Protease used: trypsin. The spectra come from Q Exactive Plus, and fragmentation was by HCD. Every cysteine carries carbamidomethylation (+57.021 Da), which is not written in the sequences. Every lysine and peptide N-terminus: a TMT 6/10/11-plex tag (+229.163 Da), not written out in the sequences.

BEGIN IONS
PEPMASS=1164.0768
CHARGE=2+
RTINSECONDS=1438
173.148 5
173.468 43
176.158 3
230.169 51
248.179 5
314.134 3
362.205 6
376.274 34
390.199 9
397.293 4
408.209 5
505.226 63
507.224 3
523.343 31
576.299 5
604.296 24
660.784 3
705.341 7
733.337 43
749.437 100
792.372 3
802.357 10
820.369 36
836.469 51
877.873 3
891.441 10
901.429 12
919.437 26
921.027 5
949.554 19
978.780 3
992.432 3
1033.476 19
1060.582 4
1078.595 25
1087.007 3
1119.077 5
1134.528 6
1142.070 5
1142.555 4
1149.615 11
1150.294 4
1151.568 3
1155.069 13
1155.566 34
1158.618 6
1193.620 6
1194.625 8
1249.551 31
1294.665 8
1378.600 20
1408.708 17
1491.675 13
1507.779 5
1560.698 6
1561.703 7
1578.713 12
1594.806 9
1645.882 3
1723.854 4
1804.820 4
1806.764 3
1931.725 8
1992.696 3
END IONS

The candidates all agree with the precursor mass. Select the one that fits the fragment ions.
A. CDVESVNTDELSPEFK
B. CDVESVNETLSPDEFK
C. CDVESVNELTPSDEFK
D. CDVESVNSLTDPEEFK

A, namely CDVESVNTDELSPEFK.

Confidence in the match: near certain
Peak identities: {"tag ion": 230.169, "internal SPE": 314.134, "a1": 362.205, "y1": 376.274, "b1": 390.199, "b2": 505.226, "y2": 523.343, "a3": 576.299, "b3": 604.296, "a4": 705.341, "b4": 733.337, "y4": 749.437, "a5": 792.372, "b5-H2O": 802.357, "b5": 820.369, "y5": 836.469, "a6": 891.441, "b6-H2O": 901.429, "b6": 919.437, "y6": 949.554, "b7": 1033.476, "y7-H2O": 1060.582, "y7": 1078.595, "b8": 1134.528, "parent-H2O++": 1155.069, "parent-NH3++": 1155.566, "y8": 1193.620, "y8 isotope": 1194.625, "b9": 1249.551, "y9": 1294.665, "b10": 1378.600, "y10": 1408.708, "b11": 1491.675, "y11": 1507.779, "b12-H2O": 1560.698, "b12-H2O isotope": 1561.703, "b12": 1578.713, "y12": 1594.806, "y13": 1723.854, "b14": 1804.820}